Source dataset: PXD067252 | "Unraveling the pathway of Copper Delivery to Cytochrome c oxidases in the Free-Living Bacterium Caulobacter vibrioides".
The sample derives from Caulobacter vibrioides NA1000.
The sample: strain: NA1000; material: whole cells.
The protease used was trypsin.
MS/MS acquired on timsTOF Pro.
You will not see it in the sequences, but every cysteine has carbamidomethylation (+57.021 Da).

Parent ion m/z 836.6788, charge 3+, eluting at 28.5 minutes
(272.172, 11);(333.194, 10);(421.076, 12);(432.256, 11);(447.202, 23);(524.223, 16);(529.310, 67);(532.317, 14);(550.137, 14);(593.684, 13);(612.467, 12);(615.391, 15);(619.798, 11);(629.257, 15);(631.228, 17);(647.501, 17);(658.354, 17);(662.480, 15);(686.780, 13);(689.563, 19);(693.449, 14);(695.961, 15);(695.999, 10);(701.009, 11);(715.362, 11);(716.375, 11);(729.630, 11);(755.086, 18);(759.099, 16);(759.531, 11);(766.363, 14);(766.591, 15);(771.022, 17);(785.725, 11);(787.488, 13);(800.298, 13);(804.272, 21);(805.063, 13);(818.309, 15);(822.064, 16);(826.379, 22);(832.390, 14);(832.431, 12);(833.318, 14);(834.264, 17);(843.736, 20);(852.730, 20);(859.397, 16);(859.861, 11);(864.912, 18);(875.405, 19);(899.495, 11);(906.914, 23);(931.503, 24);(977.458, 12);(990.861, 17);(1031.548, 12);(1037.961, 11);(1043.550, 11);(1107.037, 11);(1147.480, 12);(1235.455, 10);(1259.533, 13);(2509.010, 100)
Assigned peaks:
y3 333.19
y4 432.26
y5 529.31
y6 658.35
y7 715.36
y8 875.41
b5 550.14
b7 834.26
b11++ 629.26
Sequence: GCGCDFHPVQVCSECGEPVSAR, 0.90
PTMs: only the fixed ones
Molecular formula: C100H154N32O36S4
Matched intensity: 17%
Bonds covered: 9 of 21
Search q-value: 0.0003
Organism: Caulobacter vibrioides
Measured neutral mass: 2507.015 Da
Order taken from the database: G1-D5, F6-H7, P8-V11, C12-E14, S20-R22